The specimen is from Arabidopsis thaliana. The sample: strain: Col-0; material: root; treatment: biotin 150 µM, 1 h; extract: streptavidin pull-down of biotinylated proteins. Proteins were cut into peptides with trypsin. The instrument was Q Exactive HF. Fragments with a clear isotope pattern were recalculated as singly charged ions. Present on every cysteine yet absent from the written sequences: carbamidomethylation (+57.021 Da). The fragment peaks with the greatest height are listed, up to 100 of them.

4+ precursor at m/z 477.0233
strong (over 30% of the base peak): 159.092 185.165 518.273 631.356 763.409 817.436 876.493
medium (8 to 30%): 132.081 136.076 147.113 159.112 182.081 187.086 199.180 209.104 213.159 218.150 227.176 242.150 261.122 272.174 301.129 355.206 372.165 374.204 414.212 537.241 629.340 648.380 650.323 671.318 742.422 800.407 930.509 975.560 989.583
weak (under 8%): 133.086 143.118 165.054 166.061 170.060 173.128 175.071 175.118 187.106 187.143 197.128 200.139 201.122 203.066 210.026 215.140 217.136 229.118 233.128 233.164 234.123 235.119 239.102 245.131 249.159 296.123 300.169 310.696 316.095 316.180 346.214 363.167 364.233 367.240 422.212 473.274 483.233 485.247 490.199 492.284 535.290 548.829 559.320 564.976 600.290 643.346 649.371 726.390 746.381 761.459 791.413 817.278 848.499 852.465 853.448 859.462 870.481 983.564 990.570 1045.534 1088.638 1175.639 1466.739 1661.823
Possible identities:
1) VLLLHGNLDIWIYHAK, 99%
Molecular formula: C92H141N23O21
Precursor mass error: -1.6 ppm
Backbone bonds with an ion: 10 of 15
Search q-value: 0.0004
Precursor neutral mass: 1904.064 Da
Stretches of unproven order: V1-L2, H5-L8
Peak annotations:
147.113: y1 +K
218.150: y2 +A
355.206: y3 +H
518.273: y4 +Y
631.356: y5 +I
316.180: y5^2
817.436: y6 +W
930.509: y7 +I
1045.534: y8 +D
1466.739: y12
564.976: y14^3 +LL
213.159: b2 +VL
975.560: b9
1088.638: b10 +I
200.139: y2-18
201.122: y2-17
800.407: y6-17
185.165: a2
199.180: internal-LL-28
209.104: internal-HA
227.176: internal-LL
229.118: internal-LD
272.174: internal-IW-28
300.169: internal-IW
301.129: internal-YH
364.233: internal-LLH
372.165: internal-YHA
414.212: internal-IYH
422.212: internal-LHGN
485.247: internal-IYHA
600.290: internal-WIYH
136.076: Imm-Y
159.092: Imm-W